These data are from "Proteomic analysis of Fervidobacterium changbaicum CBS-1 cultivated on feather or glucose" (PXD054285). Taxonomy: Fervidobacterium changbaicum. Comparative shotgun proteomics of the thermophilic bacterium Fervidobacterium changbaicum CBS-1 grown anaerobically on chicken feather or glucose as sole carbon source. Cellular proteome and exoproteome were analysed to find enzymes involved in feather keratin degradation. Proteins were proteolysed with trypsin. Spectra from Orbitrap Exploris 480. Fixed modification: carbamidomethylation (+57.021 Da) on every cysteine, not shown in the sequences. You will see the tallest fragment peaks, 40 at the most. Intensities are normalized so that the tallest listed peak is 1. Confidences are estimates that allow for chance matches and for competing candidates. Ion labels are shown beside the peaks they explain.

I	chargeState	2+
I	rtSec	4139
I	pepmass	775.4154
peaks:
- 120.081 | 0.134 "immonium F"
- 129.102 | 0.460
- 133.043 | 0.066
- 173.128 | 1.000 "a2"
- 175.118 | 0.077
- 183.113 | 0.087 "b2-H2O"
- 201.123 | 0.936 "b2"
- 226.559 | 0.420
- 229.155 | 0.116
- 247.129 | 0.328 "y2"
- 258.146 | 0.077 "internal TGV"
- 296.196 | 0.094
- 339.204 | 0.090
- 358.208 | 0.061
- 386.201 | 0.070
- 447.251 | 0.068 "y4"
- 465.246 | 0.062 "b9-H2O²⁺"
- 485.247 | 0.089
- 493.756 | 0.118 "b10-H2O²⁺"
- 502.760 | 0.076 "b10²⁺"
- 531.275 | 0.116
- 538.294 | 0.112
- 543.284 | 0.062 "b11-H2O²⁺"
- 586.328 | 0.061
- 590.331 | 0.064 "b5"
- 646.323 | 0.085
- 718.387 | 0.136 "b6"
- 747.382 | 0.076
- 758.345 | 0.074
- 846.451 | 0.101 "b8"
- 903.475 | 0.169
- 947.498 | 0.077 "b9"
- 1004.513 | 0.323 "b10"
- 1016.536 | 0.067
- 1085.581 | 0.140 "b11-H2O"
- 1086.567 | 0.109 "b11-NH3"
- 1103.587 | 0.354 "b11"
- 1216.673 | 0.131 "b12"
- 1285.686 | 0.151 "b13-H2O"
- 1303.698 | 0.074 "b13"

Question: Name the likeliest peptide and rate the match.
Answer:
1. SIKNFQGATGVISID	very high

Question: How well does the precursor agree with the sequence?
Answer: The computed m/z is 775.4147; the error is therefore +1.0 ppm.

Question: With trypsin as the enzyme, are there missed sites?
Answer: 1, located after K3.

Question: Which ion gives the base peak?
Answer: The m/z 173.128 peak is a2, meaning the first 2 residues (SI), charge 1+, minus CO.